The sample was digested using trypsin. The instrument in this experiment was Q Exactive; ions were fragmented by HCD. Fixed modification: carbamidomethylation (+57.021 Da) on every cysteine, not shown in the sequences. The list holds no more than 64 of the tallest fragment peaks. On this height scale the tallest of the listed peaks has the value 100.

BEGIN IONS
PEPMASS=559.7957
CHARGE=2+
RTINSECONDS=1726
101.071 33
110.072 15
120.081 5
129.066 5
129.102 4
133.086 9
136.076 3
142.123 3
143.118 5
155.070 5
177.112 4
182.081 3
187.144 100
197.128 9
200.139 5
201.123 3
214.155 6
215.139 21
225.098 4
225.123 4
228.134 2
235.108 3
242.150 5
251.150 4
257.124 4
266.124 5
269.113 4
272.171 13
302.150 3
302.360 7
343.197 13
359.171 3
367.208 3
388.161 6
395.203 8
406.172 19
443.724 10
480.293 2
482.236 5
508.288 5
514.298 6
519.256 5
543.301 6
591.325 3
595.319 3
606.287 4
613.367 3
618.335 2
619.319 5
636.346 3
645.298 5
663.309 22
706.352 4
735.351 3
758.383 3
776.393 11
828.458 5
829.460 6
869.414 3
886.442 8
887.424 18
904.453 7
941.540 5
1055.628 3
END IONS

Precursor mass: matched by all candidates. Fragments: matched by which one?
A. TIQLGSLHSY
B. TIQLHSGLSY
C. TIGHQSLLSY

A, peptide TIQLGSLHSY.

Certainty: firm
Fragment ions: Q immonium 101.071; H immonium 110.072; Y immonium 136.076; y1 182.081; a2 187.144; b2-H2O 197.128; SL internal 201.123; IQ-CO internal 214.155; b2 215.139; HS internal 225.098; IQ internal 242.150; LH internal 251.150; y2 269.113; b3 343.197; y3-H2O 388.161; GSLH internal 395.203; y3 406.172; y8-H2O++ 443.724; y4 519.256; y5 606.287; y6-H2O 645.298; y6 663.309; y7-H2O 758.383; y7 776.393; y8-H2O 886.442; y8-NH3 887.424; y8 904.453